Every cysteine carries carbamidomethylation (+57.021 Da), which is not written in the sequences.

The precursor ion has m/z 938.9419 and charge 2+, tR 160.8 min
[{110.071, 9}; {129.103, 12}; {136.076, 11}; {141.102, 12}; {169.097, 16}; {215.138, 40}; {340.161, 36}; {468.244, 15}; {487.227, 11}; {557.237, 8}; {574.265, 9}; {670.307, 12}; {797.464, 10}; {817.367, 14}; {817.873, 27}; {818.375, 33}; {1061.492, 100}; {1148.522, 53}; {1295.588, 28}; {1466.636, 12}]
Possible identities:
1) ELPAGNFSPFFSDSYAK: firm
Modifications: none
Explained intensity: 92%
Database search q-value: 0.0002
Neutral mass: 1875.869 Da
Fragment matches: 1061.492 y9, 1148.522 y10, 215.138 a2, 340.161 PAGN internal, 818.375 y15(2+) iso1, 1295.588 y11, 817.873 y15(2+), 169.097 PA internal, 468.244 b5, 817.367 y7, 141.102 PA-CO internal, 129.103 y1-H2O, 670.307 y6, 1466.636 y13, 136.076 Y immonium, 487.227 PAGNF internal

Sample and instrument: Enzyme used for proteolysis: trypsin. MS instrument: Q Exactive.